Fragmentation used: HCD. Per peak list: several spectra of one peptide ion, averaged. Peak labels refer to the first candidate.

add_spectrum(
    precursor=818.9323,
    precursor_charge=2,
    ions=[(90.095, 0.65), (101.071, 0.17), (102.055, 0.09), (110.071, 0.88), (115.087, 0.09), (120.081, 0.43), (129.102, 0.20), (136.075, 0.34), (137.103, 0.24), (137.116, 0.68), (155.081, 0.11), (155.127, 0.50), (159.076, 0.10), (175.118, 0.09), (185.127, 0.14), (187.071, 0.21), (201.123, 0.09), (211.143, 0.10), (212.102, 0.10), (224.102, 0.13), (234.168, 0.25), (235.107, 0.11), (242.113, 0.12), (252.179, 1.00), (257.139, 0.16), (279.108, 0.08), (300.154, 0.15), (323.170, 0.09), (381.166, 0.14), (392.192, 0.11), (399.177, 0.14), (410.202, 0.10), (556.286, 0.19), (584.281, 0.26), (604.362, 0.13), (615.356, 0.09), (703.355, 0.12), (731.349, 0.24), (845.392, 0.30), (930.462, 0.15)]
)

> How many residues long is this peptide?
Number of residues: 15.

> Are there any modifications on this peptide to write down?
Yes (a heavy SILAC label on K15).

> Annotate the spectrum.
{"155.127": "y1 +K[Label:13C(6)15N(2)]", "252.179": "y2 +P", "187.071": "b2 +GE", "300.154": "b3 +I", "584.281": "b5 +FH", "731.349": "b6 +F", "845.392": "b7 +N", "137.116": "y1-H2O", "234.168": "y2-H2O", "159.076": "a2", "556.286": "a5", "703.355": "a6", "155.081": "internal-PG", "201.123": "internal-SI", "211.143": "internal-IP", "212.102": "internal-NP", "224.102": "internal-PGS-H2O", "242.113": "internal-PGS", "399.177": "internal-HFN", "102.055": "immonium E", "110.071": "immonium H", "120.081": "immonium F"}

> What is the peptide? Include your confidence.
GEIFHFNPGSVSIPK[Label:13C(6)15N(2)], confident, 99%

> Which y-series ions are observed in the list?
y1 and y2.

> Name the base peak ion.
Peak m/z 252.179 -> y2: the last 2 residues (PK), charge 1+.

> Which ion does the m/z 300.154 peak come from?
m/z 300.154 is labelled b3, which refers to the first 3 residues (GEI), charge 1+.